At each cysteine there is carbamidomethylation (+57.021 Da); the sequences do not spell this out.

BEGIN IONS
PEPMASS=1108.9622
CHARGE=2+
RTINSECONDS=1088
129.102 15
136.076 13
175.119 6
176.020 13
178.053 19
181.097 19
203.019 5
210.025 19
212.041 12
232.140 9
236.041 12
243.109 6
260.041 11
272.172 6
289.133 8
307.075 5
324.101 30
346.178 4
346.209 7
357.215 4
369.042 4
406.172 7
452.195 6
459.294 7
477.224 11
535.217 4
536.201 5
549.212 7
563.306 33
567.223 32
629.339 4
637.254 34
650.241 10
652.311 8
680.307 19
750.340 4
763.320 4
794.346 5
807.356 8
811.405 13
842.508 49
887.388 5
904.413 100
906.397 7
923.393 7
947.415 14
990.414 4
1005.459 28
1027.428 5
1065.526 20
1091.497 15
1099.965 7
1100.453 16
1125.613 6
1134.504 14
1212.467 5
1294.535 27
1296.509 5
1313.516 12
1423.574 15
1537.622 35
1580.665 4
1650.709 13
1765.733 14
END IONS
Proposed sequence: YCKDINECETPGICMNGR
Probability: 99%
Mods: only the fixed ones | Chemical formula: C88H141N27O32S4 | Calculated monoisotopic mass: 2215.9119 Da | Precursor error: -0.9 ppm | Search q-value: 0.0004
Matched peaks:
| m/z | ion |
|---|---|
| 136.076 | Imm-Y |
| 175.119 | y_1 |
| 232.140 | y_2 |
| 289.133 | CK internal |
| 324.101 | b_2 |
| 357.215 | KDI internal |
| 452.195 | b_3 |
| 477.224 | y_4 |
| 549.212 | b_4-H2O |
| 567.223 | b_4 |
| 637.254 | y_5 |
| 652.311 | a_5 |
| 680.307 | b_5 |
| 750.340 | y_6 |
| 794.346 | b_6 |
| 807.356 | y_7 |
| 887.388 | y_8-NH3 |
| 904.413 | y_8 |
| 923.393 | b_7 |
| 947.415 | y_16(2+) |
| 1005.459 | y_9 |
| 1027.428 | y_17(2+) |
| 1099.965 | parent-H2O(2+) |
| 1100.453 | parent-NH3(2+) |
| 1134.504 | y_10 |
| 1212.467 | b_9 |
| 1294.535 | y_11 |
| 1313.516 | b_10 |
| 1423.574 | y_12 |
| 1537.622 | y_13 |
| 1580.665 | b_13 |
| 1650.709 | y_14 |
| 1765.733 | y_15 |

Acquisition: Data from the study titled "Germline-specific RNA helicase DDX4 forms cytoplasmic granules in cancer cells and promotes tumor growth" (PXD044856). The sample comes from Homo sapiens. Sample details: treatment: control IgG immunoprecipitation; extract: immunoprecipitate. Protein cleavage by trypsin. Acquisition: HCD on LTQ Orbitrap Elite.